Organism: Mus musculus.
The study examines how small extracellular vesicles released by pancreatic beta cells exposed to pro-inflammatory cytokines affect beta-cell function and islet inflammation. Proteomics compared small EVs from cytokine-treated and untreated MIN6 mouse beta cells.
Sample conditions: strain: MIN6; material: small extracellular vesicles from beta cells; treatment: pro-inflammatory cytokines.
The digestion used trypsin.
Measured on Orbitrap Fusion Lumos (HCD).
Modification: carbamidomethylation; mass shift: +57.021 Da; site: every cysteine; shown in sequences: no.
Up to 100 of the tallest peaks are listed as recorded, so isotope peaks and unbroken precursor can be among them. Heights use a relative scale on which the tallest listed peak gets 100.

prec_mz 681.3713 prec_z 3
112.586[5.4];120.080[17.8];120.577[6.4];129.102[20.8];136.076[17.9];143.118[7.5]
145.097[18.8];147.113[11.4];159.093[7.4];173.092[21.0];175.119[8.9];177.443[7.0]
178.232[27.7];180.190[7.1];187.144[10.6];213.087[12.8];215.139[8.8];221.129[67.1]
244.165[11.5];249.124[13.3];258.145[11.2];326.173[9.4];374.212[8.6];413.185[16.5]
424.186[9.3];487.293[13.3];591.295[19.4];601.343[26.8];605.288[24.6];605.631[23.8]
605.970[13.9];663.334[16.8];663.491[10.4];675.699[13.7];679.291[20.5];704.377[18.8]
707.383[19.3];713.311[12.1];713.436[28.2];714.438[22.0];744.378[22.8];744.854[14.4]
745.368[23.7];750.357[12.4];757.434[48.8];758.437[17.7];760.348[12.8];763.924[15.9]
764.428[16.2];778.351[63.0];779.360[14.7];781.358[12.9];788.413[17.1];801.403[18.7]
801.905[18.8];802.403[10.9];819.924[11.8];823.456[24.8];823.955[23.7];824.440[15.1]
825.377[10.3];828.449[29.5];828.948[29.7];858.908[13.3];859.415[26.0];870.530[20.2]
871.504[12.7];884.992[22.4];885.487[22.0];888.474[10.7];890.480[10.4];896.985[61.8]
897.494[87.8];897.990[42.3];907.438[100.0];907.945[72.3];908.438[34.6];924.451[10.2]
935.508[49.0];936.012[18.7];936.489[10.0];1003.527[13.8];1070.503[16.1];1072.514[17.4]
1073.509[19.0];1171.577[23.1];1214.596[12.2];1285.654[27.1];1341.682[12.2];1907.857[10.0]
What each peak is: y1+ +R (175.119); y5+ (591.295); y6+ +I (704.377); y9+ +ADL (1003.527); y12+ +GPQ (1285.654); y13++ +K (707.383); y14++ +I (763.924); y15++ +E (828.449); y16++ +L (884.992); y17++ +T (935.508); b2+ +TA (173.092); b7+ (757.434); y15-NH3++ (819.924); a2+ (145.097); precursor-NH3+++ (675.699); b7+ isotope (758.437); y14++ isotope (764.428); y15++ isotope (828.948); y16++ isotope (885.487); y17++ isotope (936.012)
Proposed peptide: TATLEIKGPQADLIDAVMR (confidence 0.99)
Modified residues: none
Calculated mass: 2041.0878 Da
Explained intensity: 23%
Bonds covered: 10 of 18
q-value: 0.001
Protein: Protein mono-ADP-ribosyltransferase PARP9 (Parp9, Q8CAS9)
Taxon: Mus musculus
Measured neutral mass: 2041.092 Da
Order not shown by the fragments: T1-A2, G8-Q10, A11-L13, D15-M18
Probably mixed in: TFFYLRDEVLGVNIQAR (3+, m/z 681.04): b2+ (249.124); y5+ (601.343); b8+ (1072.514); b9+ (1171.577); b11+ (1341.682)